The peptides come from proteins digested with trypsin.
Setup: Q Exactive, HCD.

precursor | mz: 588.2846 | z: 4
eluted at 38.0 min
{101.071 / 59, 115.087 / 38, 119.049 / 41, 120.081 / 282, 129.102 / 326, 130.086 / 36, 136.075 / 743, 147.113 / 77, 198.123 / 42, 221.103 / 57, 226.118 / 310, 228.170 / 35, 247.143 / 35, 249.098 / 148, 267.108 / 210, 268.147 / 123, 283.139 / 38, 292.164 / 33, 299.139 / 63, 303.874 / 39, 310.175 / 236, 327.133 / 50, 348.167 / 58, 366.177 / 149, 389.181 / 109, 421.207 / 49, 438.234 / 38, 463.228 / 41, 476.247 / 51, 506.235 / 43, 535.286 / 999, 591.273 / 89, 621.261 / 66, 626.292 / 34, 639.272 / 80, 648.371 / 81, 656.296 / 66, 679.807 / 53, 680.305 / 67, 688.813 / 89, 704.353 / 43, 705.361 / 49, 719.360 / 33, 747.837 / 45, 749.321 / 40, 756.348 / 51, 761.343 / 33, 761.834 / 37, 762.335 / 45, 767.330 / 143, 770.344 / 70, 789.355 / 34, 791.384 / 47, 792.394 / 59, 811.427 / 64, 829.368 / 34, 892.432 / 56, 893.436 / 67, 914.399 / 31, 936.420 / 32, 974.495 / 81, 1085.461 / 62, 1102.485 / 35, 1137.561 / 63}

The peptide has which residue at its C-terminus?
The residue is lysine (K).

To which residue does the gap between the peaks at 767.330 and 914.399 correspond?
A residue mass of 147.068, that of phenylalanine (F), matches the observed gap of 147.069.

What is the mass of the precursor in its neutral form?
2349.109 Da, from (m/z − 1.00728) × 4.

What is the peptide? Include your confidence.
EHVGTDQFGNKYYYIPQYK
ID confidence: firm

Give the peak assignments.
{"101.071": "immonium Q", "120.081": "immonium F", "129.102": "y1-18", "130.086": "y1-17", "136.075": "immonium Y", "147.113": "y1", "198.123": "internal PQ-28", "226.118": "internal PQ", "249.098": "b2-18", "267.108": "b2", "268.147": "y4^2", "292.164": "y2-18", "299.139": "internal YY-28", "310.175": "y2", "327.133": "internal YY", "348.167": "b3-18", "366.177": "b3", "389.181": "internal PQY", "421.207": "y3-17", "438.234": "y3", "463.228": "internal GNKY", "506.235": "b5-18", "535.286": "y4", "621.261": "b6-18", "639.272": "b6", "648.371": "y5", "679.807": "b12-18^2", "680.305": "b12-17^2", "688.813": "b12^2", "749.321": "b7-18", "761.343": "b13-18^2", "761.834": "b13-17^2", "762.335": "b13-17^2 isotope", "767.330": "b7", "770.344": "b13^2", "792.394": "y12^2", "811.427": "y6", "914.399": "b8", "974.495": "y7", "1085.461": "b10", "1137.561": "y8"}

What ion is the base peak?
It is y4 at m/z 535.286: the last 4 residues (PQYK), charge 1+.

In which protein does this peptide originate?
NADH dehydrogenase [ubiquinone] 1 alpha subcomplex assembly factor 2 (NDUFAF2, Q8N183), residues 21 to 39.

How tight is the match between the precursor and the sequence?
The calculated m/z is 588.2839, so the error is +1.1 ppm.